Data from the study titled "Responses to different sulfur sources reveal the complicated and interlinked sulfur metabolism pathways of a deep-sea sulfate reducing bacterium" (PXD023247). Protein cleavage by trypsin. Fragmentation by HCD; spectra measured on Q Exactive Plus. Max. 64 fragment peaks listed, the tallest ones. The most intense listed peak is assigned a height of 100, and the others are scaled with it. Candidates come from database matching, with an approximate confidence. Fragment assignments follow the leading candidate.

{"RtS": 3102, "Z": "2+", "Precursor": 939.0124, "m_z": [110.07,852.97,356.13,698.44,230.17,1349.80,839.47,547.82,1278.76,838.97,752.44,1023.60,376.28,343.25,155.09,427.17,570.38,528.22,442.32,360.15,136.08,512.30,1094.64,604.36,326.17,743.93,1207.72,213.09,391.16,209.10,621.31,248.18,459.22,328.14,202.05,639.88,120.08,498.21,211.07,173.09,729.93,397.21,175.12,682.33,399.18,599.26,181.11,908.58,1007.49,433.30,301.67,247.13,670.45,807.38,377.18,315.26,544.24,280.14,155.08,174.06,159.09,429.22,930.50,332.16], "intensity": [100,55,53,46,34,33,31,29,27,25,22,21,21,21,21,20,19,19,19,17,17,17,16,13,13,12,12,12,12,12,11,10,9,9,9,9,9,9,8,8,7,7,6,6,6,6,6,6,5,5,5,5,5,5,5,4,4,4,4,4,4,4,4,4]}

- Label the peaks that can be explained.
  y2 at 173.09, y3 at 391.16, y4 at 528.22, y5 at 599.26, b1 at 343.25, b2 at 442.32, b3 at 570.38, b4 at 698.44, b6 at 908.58, b7 at 1023.60, b8 at 1094.64, b9 at 1207.72, b10 at 1278.76, b11 at 1349.80, b12²⁺ at 743.93, b13²⁺ at 852.97, y2-H2O at 155.08, a1 at 315.26, a4 at 670.45, parent-NH3²⁺ at 930.50, int AH-CO at 181.11, int AH at 209.10, int AAH at 280.14, int PLD at 326.17, int HW[+31.9898]-CO at 328.14, int HW[+31.9898] at 356.13, int PLDA at 397.21, int AHW[+31.9898] at 427.17, int AAHW[+31.9898] at 498.21, immonium H at 110.07, immonium W at 159.09, tag ion at 230.17

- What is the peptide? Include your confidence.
  [+229.1629]-LVQQPLDALAAHW[+31.9898]PG, 0.90